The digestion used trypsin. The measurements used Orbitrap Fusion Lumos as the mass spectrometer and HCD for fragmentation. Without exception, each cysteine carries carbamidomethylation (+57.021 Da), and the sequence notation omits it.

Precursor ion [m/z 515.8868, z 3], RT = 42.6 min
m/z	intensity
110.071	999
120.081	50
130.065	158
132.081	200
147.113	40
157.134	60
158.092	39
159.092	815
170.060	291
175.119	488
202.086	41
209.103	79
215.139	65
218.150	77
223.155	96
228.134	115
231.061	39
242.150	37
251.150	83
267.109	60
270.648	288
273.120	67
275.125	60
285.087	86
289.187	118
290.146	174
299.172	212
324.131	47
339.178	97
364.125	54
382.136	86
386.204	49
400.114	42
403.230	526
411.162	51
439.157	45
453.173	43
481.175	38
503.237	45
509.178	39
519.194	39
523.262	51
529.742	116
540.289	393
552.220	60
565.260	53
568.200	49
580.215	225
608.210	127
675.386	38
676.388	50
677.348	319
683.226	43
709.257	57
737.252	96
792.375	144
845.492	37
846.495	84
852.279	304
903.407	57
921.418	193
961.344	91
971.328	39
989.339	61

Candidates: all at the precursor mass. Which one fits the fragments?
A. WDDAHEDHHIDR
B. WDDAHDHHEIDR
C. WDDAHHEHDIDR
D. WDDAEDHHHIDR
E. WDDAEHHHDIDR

Best fit: A

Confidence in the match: 99%
Annotation: 110.071 imm(H), 158.092 y1-NH3, 159.092 imm(W), 175.119 y1, 209.103 internal AH, 223.155 internal HI-CO, 231.061 internal DD, 251.150 internal HI, 267.109 internal HE, 270.648 y4^2+, 273.120 y2-NH3, 275.125 internal HH, 290.146 y2, 324.131 internal DAH, 339.178 y5^2+, 364.125 internal HED-H2O, 382.136 internal HED, 386.204 y3-NH3, 403.230 y3, 439.157 internal DDAH, 453.173 internal DAHE, 503.237 internal DHHI, 519.194 internal HEDH, 523.262 y4-NH3, 529.742 y8^2+, 540.289 y4, 565.260 y9^2+, 677.348 y5, 792.375 y6, 903.407 y7-H2O, 921.418 y7